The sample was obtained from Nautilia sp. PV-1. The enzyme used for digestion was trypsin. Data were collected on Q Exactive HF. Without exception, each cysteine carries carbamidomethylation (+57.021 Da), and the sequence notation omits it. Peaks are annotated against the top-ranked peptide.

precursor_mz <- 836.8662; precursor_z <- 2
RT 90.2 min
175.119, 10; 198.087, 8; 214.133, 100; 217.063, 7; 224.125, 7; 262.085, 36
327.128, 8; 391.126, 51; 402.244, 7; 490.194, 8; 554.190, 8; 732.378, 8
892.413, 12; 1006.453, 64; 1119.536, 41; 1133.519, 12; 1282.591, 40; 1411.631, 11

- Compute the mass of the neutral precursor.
  1671.718 Da, found by subtracting 1.00728 from the m/z and multiplying the difference by 2.

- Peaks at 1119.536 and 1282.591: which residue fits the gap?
  The gap amounts to 163.055; the matching residue is tyrosine (Y) at residue mass 163.063.

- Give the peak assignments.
  y8 (1006.453) | b3 (391.126) | y9 (1119.536) | y10 (1282.591) | b2 (262.085) | y7 (892.413) | y11 (1411.631) | y1 (175.119) | b2-CH4SO (198.087) | y6 (732.378) | b3-CH4SO (327.128) | b4-CH4SO (490.194) | b4 (554.190) | y3 (402.244)

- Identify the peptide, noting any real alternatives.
  M[Oxidation]NEYINCCGLNIR - very high